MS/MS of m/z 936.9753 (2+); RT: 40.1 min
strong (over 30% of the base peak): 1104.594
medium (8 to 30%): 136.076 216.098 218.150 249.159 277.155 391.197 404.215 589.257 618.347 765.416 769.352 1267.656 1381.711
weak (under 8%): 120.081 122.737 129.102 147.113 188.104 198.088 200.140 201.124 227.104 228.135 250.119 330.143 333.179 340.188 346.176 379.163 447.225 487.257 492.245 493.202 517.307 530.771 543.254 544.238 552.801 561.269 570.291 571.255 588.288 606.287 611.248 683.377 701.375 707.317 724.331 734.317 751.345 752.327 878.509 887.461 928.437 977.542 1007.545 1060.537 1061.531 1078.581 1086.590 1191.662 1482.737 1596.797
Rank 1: YLNTNYPEIFTIADAK 99%
Modified residues: none | Intensity explained: 79% | Backbone bonds with an ion: 13 of 15 | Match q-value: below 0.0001 | Source protein: Orotidine 5'-phosphate decarboxylase (pyrF, F0RI96) | Location: 81-96 | Species: Cellulophaga lytica | Observed mass: 1871.936 Da
Labelled peaks: 120.081 is imm F, 129.102 is y1-H2O, 136.076 is imm Y, 147.113 is y1, 188.104 is internal-NT-CO, 198.088 is internal-NT-H2O, 200.140 is y2-H2O, 201.124 is y2-NH3, 216.098 is internal-NT, 218.150 is y2, 227.104 is internal-PE, 228.135 is internal-LN, 249.159 is a2, 277.155 is b2, 330.143 is internal-NTN, 333.179 is y3, 340.188 is internal-PEI, 379.163 is internal-TNY, 391.197 is b3, 404.215 is y4, 487.257 is internal-PEIF, 492.245 is b4, 493.202 is internal-NTNY, 552.801 is y10++, 589.257 is b5-NH3, 606.287 is b5, 618.347 is y6, 751.345 is b6-H2O, 752.327 is b6-NH3, 765.416 is y7, 769.352 is b6, 878.509 is y8, 1007.545 is y9, 1086.590 is y10-H2O, 1104.594 is y10, 1267.656 is y11, 1381.711 is y12, 1482.737 is y13, 1596.797 is y14

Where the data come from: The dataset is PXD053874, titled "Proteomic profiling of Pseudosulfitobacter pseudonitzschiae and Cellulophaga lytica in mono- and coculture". Species in the dataset: Cellulophaga lytica and Pseudosulfitobacter pseudonitzschiae. Experimental condition: material: cells from agar colonies; medium: RMAR agar (1.2% agar). Digestion of the proteins employed trypsin. Acquisition: HCD on Orbitrap Exploris 480.